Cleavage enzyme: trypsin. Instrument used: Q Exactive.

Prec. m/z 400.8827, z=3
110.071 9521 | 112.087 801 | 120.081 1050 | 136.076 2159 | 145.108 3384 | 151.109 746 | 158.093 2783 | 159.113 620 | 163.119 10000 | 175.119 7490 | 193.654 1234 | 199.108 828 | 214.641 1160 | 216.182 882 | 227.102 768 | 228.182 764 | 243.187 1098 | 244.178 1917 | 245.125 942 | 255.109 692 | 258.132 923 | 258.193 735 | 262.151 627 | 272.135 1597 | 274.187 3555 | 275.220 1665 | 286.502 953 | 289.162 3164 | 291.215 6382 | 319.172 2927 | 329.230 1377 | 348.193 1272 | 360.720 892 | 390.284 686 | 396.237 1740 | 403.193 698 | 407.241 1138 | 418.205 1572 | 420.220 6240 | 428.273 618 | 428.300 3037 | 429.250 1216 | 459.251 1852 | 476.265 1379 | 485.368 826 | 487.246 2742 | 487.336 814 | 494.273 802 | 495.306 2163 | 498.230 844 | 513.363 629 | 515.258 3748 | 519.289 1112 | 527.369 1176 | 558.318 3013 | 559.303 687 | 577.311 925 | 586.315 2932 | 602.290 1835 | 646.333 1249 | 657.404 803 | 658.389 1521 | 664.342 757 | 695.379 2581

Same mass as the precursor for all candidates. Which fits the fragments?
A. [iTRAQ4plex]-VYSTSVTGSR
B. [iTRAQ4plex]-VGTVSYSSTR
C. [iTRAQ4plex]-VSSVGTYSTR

Choose A, [iTRAQ4plex]-VYSTSVTGSR. Count the b and y ions that match: 8 for A, 2 for B and 2 for C.

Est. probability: 0.99
Peak assignments:
y1 175.12
y4 420.22
tag ion 145.11
y3 319.17
y1-NH3 158.09
imm Y 136.08
b1 244.18
b3-H2O 476.27
b2 407.24
y5 519.29
y2-NH3 245.13
b4-H2O 577.31
a1 216.18
b3 494.27
imm R-NH3 112.09
b5-H2O 664.34
y4-NH3 403.19
y2 262.15